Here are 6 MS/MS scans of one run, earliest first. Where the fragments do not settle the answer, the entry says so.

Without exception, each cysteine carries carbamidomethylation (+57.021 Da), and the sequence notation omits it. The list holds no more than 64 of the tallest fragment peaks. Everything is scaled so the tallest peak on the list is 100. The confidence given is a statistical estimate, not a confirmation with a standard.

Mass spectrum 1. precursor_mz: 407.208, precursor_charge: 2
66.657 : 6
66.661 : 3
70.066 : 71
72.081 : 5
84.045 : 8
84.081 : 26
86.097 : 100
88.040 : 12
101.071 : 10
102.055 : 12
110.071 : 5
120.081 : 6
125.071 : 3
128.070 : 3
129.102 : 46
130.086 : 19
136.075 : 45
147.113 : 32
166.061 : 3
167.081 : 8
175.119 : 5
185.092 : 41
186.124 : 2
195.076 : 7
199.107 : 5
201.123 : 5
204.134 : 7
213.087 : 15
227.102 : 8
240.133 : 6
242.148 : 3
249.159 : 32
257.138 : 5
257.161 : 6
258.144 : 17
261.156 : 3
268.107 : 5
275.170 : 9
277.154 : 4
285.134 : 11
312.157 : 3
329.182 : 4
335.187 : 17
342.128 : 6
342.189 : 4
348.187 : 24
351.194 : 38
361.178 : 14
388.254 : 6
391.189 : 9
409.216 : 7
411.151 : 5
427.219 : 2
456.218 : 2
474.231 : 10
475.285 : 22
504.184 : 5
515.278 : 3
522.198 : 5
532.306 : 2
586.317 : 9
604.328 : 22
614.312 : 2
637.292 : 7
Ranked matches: not identified

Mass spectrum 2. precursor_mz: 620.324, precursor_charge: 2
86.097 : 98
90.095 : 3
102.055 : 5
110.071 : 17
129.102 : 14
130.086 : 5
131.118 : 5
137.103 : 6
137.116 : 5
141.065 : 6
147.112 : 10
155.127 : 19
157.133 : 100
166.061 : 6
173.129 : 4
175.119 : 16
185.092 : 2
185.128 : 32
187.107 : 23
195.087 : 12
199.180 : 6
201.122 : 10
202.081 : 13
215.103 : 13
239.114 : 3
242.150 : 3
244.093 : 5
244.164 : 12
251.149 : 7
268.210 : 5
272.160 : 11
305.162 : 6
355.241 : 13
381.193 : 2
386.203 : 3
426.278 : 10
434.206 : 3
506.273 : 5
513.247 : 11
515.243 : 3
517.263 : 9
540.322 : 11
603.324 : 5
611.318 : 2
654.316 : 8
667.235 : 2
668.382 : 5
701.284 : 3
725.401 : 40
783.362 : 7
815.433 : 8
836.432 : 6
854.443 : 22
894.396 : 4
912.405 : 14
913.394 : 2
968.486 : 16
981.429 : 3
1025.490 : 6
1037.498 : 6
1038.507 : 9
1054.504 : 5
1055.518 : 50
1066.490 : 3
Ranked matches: not identified
Several fragments fit a peptide of similar m/z: DVIEEHGPSEK (2+, m/z 620.29): y1 147.11, b2 215.10, y5 517.26, y6 654.32, y7 783.36, y8 912.41, y9 1025.49

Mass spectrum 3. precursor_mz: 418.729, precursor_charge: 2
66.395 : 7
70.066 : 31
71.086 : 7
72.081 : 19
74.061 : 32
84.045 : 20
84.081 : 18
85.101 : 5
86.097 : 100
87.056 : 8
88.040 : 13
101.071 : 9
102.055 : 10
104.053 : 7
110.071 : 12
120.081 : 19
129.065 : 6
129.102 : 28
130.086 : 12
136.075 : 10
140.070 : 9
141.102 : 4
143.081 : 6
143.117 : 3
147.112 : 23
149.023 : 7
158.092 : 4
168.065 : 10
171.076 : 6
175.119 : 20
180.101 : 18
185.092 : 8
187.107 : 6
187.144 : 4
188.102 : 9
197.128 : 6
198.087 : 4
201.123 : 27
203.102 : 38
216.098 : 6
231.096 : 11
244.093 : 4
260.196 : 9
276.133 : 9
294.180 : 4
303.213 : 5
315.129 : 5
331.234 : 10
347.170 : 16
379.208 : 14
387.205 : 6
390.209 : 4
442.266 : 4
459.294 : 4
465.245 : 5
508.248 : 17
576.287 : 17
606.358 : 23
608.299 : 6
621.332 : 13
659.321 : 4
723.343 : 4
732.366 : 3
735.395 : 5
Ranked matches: {"TEFQALK": "fairly confident"}
Fragment ions:
m/z 147.11: y1
m/z 260.20: y2
m/z 331.23: y3
m/z 459.29: y4
m/z 606.36: y5
m/z 735.40: y6
m/z 231.10: b2
m/z 129.10: y1-H2O
m/z 130.09: y1-NH3
m/z 442.27: y4-NH3
m/z 74.06: a1
m/z 203.10: a2
m/z 347.17: internal FQA
m/z 84.05: E-H2O immonium
m/z 84.08: K-NH3 immonium
m/z 86.10: L/I immonium
m/z 101.07: Q immonium
m/z 102.06: E immonium
m/z 120.08: F immonium

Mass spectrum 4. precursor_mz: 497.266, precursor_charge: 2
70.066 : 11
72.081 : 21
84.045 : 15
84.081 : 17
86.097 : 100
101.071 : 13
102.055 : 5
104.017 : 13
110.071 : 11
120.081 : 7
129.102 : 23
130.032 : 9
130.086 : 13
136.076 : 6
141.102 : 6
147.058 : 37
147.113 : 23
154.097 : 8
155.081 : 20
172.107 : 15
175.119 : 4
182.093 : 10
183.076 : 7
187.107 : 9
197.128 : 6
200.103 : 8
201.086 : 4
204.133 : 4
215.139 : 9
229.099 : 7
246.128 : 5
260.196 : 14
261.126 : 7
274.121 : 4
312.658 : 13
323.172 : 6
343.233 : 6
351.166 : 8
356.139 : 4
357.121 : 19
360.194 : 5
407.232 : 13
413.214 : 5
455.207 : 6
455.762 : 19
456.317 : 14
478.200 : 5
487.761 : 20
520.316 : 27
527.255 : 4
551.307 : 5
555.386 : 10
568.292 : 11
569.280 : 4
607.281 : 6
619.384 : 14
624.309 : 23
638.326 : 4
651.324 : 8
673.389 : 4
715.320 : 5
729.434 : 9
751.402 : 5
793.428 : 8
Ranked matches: unidentified

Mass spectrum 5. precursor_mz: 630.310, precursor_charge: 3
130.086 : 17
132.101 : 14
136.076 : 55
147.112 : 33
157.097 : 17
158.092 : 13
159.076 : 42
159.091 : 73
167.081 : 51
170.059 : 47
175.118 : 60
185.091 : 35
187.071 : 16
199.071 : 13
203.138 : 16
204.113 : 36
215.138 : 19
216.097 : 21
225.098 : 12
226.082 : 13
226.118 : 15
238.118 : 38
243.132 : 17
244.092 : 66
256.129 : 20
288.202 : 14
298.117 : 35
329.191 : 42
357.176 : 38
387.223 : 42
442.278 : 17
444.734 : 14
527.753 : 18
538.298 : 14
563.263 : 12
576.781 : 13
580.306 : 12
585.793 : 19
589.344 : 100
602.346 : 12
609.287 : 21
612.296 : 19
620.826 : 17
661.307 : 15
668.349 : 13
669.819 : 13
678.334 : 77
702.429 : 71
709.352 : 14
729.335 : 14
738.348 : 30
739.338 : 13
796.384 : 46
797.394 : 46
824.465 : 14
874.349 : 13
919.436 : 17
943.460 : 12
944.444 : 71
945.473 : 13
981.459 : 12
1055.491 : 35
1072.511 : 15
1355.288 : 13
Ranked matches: none found

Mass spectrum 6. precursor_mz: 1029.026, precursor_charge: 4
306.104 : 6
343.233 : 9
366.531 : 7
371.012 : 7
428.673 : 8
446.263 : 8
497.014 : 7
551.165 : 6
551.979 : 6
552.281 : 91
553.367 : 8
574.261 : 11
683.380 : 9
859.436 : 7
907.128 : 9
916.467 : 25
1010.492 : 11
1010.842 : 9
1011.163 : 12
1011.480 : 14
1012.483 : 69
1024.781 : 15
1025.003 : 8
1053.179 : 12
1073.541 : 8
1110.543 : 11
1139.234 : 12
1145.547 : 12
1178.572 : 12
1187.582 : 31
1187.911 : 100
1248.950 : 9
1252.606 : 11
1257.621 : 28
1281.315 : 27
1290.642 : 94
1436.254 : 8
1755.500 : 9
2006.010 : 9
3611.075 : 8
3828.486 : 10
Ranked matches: no confident match

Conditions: The sample derives from Mus musculus. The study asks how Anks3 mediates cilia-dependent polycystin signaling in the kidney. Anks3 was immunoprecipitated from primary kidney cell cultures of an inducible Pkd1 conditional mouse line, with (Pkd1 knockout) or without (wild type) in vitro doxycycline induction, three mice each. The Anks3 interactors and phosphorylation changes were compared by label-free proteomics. The sample: strain: Pkd1 flox/flox; Pax8rtTA; TetOCre; material: primary kidney cell culture; extract: anti-Anks3 immunoprecipitate, 75 kDa gel band. The peptides come from proteins digested with trypsin. Tandem mass spectra were obtained on Q Exactive Plus.